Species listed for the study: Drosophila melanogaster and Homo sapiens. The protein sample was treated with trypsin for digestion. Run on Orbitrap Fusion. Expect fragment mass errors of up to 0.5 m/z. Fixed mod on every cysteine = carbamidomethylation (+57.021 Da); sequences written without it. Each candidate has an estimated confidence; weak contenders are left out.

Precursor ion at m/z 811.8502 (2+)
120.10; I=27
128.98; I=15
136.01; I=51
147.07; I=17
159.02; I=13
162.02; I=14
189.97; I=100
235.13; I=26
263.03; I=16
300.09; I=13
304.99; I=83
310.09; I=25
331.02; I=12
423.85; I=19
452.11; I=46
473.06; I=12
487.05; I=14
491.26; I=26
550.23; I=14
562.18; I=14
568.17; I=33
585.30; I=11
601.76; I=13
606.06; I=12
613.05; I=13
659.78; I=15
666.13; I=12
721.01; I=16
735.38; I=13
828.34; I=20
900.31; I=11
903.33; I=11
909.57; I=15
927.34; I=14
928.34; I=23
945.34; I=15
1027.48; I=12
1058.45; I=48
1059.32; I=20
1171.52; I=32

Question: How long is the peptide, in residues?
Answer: 12 amino acid residues.

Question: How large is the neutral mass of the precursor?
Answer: The calculation (m/z − 1.00728) × 2 returns 1621.686 Da.

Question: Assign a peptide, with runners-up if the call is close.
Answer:
1. [Acetyl]-M[Oxidation]DFIDDFIEEYK (confidence 0.99)

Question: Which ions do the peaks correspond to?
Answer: imm. F = 120.10 | y_1-H2O = 128.98 | imm. Y = 136.01 | y_1 = 147.07 | a_1 = 162.02 | b_1 = 189.97 | b_2 = 304.99 | y_2 = 310.09 | b_3 = 452.11 | y_4-H2O = 550.23 | y_4 = 568.17 | y_10++ = 659.78 | y_6 = 828.34 | y_8 = 1058.45 | y_8 13C = 1059.32 | y_9 = 1171.52

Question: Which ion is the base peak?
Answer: At m/z 189.97 the ion is b_1, which denotes the first residue (M), charge 1+.